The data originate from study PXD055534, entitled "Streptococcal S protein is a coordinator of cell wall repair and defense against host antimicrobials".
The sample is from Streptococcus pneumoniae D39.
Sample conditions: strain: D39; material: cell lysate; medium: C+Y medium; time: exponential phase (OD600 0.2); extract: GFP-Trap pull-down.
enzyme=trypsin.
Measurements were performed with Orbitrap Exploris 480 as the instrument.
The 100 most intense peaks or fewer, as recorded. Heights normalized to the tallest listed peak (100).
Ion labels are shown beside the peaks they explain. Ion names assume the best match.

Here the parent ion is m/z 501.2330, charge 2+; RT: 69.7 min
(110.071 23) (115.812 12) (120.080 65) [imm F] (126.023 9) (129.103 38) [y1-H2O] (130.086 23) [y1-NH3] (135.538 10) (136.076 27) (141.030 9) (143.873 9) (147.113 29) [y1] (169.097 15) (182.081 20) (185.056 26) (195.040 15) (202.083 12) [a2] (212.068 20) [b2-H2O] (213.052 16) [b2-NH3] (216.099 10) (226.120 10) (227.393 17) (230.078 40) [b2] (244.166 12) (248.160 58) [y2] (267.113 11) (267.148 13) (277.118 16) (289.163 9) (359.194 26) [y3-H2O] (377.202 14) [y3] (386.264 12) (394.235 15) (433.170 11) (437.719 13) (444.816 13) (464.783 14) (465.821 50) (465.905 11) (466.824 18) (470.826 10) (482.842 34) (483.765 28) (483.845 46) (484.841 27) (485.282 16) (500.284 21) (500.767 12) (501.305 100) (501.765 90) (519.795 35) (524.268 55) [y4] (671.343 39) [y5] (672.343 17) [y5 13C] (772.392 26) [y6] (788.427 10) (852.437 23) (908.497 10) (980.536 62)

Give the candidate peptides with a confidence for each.
DNTFFETK
Est. probability: 99%
Could also be: none

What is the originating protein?
Cysteine desulfurase (SPD_0978, A0A0H2ZLI7), residues 29 to 36.